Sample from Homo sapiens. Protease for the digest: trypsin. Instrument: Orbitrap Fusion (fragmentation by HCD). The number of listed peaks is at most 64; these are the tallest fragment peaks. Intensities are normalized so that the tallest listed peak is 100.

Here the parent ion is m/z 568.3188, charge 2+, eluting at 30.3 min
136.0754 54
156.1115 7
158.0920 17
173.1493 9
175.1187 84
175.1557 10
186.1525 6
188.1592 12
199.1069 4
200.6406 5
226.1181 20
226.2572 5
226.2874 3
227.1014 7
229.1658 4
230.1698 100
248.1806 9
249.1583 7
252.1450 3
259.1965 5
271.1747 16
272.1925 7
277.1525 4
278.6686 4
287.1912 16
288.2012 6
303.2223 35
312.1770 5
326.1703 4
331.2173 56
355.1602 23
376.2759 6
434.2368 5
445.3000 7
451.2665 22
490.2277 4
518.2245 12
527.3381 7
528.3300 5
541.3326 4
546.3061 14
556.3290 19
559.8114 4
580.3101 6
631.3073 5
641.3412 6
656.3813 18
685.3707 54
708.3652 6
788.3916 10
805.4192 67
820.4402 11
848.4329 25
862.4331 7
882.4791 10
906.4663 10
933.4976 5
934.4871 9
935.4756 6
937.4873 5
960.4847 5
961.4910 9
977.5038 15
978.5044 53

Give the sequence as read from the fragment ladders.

Precursor neutral mass is 1134.623 Da (m/z 568.3188, charge state 2+).

Reading the y ions from the C-terminus, with water plus a proton (19.018) as the start:
y1 175.1187: +156.1009 = R
y2 288.2012: +113.0825 = L/I
y3 451.2665: +163.0653 = Y
y4 580.3101: +129.0436 = E
y5 708.3652: +128.0551 = Q
y6 805.4192: +97.0540 = P
From the end of the y ladder to the whole peptide (MH+): 330.21 = T with the terminal +229.16

b ladder, read from the N-terminal end, beginning with a proton (1.007):
b1 331.2173: +330.2100 = T with the terminal +229.16
b3 556.3290: +225.1117 = possibly P + Q
b4 685.3707: +129.0417 = E
b5 848.4329: +163.0622 = Y
From: last b ion; to: whole peptide (MH+ - H2O); difference: 269.19 = possibly L/I + R

Matched to (+229.16)-TPQEYLR, 1134.624 Da calc. The steps do not tell L from I, so the letters chosen there are not shown by the ladders.

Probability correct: 0.99
Ions assigned:
immonium Y 136.08
y1-NH3+ 158.09
y1+ 175.12
int. PQ 226.12
tag ion 230.17
int. YL-CO 249.16
y2-NH3+ 271.17
int. YL 277.15
y2+ 288.20
a1+ 303.22
b1+ 331.22
int. PQE 355.16
y3-NH3+ 434.24
y3+ 451.27
int. PQEY 518.22
a3+ 528.33
b3+ 556.33
y4+ 580.31
int. PQEYL 631.31
b4+ 685.37
y5+ 708.37
y6-NH3+ 788.39
y6+ 805.42
a5+ 820.44
b5+ 848.43